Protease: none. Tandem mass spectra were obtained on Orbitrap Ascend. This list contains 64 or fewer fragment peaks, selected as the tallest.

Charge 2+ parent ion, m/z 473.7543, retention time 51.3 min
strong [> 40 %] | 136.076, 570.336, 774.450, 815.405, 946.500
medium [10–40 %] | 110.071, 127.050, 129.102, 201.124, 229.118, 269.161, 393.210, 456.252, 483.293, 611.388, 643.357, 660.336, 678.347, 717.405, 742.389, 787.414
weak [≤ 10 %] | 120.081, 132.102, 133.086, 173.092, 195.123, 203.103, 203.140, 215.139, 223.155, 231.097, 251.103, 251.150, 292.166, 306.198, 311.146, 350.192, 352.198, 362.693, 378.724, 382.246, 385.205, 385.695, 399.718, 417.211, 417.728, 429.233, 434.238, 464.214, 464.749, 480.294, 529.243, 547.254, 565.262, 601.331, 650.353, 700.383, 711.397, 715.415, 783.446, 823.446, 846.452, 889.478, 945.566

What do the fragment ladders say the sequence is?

Precursor m/z 473.7543 at 2+ works out to 945.494 Da neutral mass.

y fragments, read from the C-terminus, starting with one water and one proton (19.018):
y1 132.102: +113.084 = L/I
y2 269.161: +137.059 = H
y3 382.246: +113.085 = L/I
y4 483.293: +101.047 = T
y5 611.388: +128.095 = K
y6 774.450: +163.062 = Y
y7 889.478: +115.028 = D
End of the y ladder to MH+: 57.02 = G

b ladder (N-terminus first), start = proton (1.007):
b ion 464.214: +463.207 = a gap that this step does not resolve
b ion 565.262: +101.048 = T
b ion 678.347: +113.085 = L/I
b ion 815.405: +137.058 = H
Step from the final b ion to the whole peptide (MH+ - H2O): 113.09 = L/I

The matched peptide is GDYKTIHL, calculated mass 945.492 Da. The mass differences alone cannot distinguish L from I.

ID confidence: 99%
Peak labels: [(110.07, "immonium H"), (132.10, "y1+"), (136.08, "immonium Y"), (215.14, "int TI"), (251.15, "y2-H2O+"), (269.16, "y2+"), (292.17, "int YK"), (306.20, "y5++"), (352.20, "int TIH"), (378.72, "y6-H2O++"), (382.25, "y3+"), (393.21, "int YKT"), (464.21, "b4+"), (464.75, "prec-H2O++"), (480.29, "int KTIH"), (483.29, "y4+"), (547.25, "b5-H2O+"), (565.26, "b5+"), (611.39, "y5+"), (650.35, "a6+"), (660.34, "b6-H2O+"), (678.35, "b6+"), (774.45, "y6+"), (787.41, "a7+"), (815.41, "b7+"), (889.48, "y7+"), (946.50, "prec+")]